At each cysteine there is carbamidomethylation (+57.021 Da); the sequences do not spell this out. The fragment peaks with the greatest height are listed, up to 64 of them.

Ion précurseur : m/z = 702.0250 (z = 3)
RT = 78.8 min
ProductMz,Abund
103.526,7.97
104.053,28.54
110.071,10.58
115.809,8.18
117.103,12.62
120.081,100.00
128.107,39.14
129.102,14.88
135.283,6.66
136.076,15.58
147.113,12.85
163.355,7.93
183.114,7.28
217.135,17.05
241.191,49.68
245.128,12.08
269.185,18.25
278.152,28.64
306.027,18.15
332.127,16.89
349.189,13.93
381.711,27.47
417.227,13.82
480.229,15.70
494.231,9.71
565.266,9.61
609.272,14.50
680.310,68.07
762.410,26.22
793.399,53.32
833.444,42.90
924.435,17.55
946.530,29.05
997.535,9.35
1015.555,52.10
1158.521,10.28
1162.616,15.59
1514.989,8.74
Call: (+42.01)-LLVEHQAISFMLAEMAMK, 85%
Formula: C94H154N22O26S3
Bond coverage: 12 of 17
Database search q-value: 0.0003
Protein's organism: Homo sapiens
Peak identities: y1 at 147.113 | y2 at 278.152 | y3 at 349.189 | y4 at 480.229 | y5 at 609.272 | y6 at 680.310 | y7 at 793.399 | y8 at 924.435 | y10 at 1158.521 | b2 at 269.185 | b6 at 762.410 | b6++ at 381.711 | b7 at 833.444 | b7++ at 417.227 | b8 at 946.530 | y1-H2O at 129.102 | b9-H2O at 1015.555 | b10-H2O at 1162.616 | a1 at 128.107 | a2 at 241.191 | int(AEM) at 332.127 | int(VEHQ) at 494.231 | immonium M at 104.053 | immonium H at 110.071 | immonium F at 120.081

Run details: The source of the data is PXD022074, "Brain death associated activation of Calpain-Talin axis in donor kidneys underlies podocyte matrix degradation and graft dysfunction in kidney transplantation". Sample origin: Homo sapiens. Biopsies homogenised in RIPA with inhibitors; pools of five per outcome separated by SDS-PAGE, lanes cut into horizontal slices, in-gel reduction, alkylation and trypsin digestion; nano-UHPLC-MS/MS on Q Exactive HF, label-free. Recorded for this sample: run type: fraction series; material: kidney cortex biopsy, pooled; fraction: gel slice 15. Digestion protease: trypsin. Mass spectrometer: Q Exactive HF.